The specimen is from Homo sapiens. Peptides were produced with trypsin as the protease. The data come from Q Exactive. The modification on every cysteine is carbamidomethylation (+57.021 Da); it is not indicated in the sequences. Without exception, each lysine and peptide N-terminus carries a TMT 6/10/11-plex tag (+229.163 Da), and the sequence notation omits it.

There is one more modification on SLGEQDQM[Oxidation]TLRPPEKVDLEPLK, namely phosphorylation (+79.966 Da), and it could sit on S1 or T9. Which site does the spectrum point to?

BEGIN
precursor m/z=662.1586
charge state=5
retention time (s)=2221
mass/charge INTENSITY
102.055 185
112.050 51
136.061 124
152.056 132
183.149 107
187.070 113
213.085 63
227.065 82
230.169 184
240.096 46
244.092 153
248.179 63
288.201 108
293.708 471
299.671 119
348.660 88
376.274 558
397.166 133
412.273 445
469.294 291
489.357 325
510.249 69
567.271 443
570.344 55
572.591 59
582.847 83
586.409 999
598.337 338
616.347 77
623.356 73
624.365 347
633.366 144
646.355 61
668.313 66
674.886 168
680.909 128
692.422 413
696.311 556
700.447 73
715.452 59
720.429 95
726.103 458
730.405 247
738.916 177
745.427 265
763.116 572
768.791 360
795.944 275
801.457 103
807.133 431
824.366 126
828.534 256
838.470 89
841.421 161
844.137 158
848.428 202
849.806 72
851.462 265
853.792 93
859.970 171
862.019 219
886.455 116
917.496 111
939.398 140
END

The location is S1: S[Phospho]LGEQDQM[Oxidation]TLRPPEKVDLEPLK. Putting the modification on S1 matches b3+ at 567.271, b4+ at 696.311 and b6+ at 939.398; putting it on T9 does not.

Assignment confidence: 0.99
Peaks accounted for: 376.27 is y1+, 489.36 is y2+, 586.41 is y3+, 293.71 is y3++, 715.45 is y4+, 828.53 is y5+, 700.45 is y8++, 862.02 is y11++, 397.17 is b1+, 510.25 is b2+, 567.27 is b3+, 696.31 is b4+, 824.37 is b5+, 939.40 is b6+, 412.27 is b2-H3PO4+, 469.29 is b3-H3PO4+, 598.34 is b4-H3PO4+, 841.42 is b6-H3PO4+, 187.07 is int GE, 244.09 is int QD, 102.06 is imm(E), 230.17 is tag ion